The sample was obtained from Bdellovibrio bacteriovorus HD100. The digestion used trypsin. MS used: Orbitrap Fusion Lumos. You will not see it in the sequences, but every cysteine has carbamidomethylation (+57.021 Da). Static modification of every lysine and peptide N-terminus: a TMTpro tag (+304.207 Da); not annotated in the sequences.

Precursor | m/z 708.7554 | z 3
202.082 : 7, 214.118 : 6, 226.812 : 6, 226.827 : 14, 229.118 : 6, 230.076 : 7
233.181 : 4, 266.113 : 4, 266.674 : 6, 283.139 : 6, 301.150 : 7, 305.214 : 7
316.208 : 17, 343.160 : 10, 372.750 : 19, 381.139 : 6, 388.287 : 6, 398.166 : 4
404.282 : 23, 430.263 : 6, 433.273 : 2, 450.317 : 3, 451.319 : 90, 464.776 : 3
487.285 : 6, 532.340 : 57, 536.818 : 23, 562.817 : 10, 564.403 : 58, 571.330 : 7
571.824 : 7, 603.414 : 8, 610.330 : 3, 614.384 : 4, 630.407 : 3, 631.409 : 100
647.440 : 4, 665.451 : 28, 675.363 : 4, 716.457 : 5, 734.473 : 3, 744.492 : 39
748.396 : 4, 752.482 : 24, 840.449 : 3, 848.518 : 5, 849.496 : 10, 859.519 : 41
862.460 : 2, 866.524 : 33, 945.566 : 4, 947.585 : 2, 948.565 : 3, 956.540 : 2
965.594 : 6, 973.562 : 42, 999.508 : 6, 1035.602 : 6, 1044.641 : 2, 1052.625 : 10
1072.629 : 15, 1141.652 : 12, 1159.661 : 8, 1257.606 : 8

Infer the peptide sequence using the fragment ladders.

The neutral mass of the precursor (m/z 708.7554, 3+) is 2123.244 Da.

y ions read from the C-terminal end; the starting point is water plus a proton (19.018):
y1 451.319: +432.301 = K(+304.21)
y2 564.403: +113.084 = L/I
y3 665.451: +101.048 = T
y4 752.482: +87.031 = S
y5 866.524: +114.042 = N
y6 965.594: +99.070 = V
y7 1052.625: +87.031 = S
Whole peptide (MH+) minus the last y ion: 1071.63 = a gap (residues unknown)

For the b series, read from the N-terminus and start from a proton (1.007):
b1 404.282: +403.275 = V with the terminal +304.21
b2 532.340: +128.058 = Q
b3 631.409: +99.069 = V
b4 744.492: +113.083 = L/I
b5 859.519: +115.027 = D
b6 973.562: +114.043 = N
b7 1072.629: +99.067 = V
b8 1159.661: +87.032 = S

The peptide in the match is VQVLDNVSVNSTLK, at 2123.245 Da by calculation. Caveat: nothing in these steps tells L from I.

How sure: 99%
Marked peaks: 202.082 internal NS, 214.118 internal NV, 229.118 internal LD, 230.076 internal DN, 283.139 internal NVS-H2O, 301.150 internal NVS, 305.214 cleaved tag, 343.160 internal LDN, 404.282 b1, 451.319 y1, 532.340 b2, 564.403 y2, 603.414 a3, 614.384 b3-NH3, 631.409 b3, 647.440 y3-H2O, 665.451 y3, 734.473 y4-H2O, 744.492 b4, 752.482 y4, 848.518 y5-H2O, 849.496 y5-NH3, 859.519 b5, 866.524 y5, 945.566 a6, 947.585 y6-H2O, 948.565 y6-NH3, 956.540 b6-NH3, 965.594 y6, 973.562 b6, 1035.602 y7-NH3, 1044.641 a7, 1052.625 y7, 1072.629 b7, 1141.652 b8-H2O, 1159.661 b8